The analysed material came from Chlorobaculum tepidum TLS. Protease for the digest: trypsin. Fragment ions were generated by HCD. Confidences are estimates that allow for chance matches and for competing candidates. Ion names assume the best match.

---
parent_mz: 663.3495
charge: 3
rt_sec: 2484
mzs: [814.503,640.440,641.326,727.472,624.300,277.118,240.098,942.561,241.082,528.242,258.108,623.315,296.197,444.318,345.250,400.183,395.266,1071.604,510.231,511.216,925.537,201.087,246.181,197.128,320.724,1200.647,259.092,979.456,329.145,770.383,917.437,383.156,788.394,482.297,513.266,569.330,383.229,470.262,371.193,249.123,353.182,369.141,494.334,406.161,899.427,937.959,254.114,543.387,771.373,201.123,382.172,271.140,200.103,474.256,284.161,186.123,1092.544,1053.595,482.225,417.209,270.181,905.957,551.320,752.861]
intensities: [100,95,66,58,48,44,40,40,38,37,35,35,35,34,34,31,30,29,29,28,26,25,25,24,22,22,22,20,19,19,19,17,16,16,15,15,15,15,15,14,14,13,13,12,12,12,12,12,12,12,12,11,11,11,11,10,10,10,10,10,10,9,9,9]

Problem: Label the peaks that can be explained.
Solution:
- 246.18: y2 +VK
- 345.25: y3 +V
- 444.32: y4 +V
- 543.39: y5 +V
- 640.44: y6 +P
- 320.72: y6^2+
- 727.47: y7 +S
- 814.50: y8 +S
- 942.56: y9 +Q
- 1071.60: y10 +E
- 1200.65: y11 +E
- 200.10: b2 +QA
- 271.14: b3 +A
- 400.18: b4 +E
- 528.24: b5 +Q
- 641.33: b6 +L
- 788.39: b7 +F
- 917.44: b8 +E
- 925.54: y9-NH3
- 1053.60: y10-H2O
- 254.11: b3-NH3
- 382.17: b4-H2O
- 383.16: b4-NH3
- 510.23: b5-H2O
- 511.22: b5-NH3
- 623.32: b6-H2O
- 624.30: b6-NH3
- 770.38: b7-H2O
- 771.37: b7-NH3
- 899.43: b8-H2O
- 197.13: int PV
- 201.09: int AE
- 240.10: int EQ-H2O
- 241.08: int EE-H2O
- 249.12: int FE-CO
- 258.11: int EQ
- 259.09: int EE
- 277.12: int FE
- 284.16: int SPV
- 296.20: int PVV
- 329.15: int AEQ
- 353.18: int EQL-H2O
- 371.19: int EQL
- 383.23: int SPVV
- 395.27: int PVVV
- 406.16: int FEE
- 494.33: int PVVVV

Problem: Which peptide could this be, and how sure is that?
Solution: QAAEQLFEEQSSPVVVVK
Conf.: 99%

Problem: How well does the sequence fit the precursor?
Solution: Expected m/z 663.3494; deviation +0.2 ppm.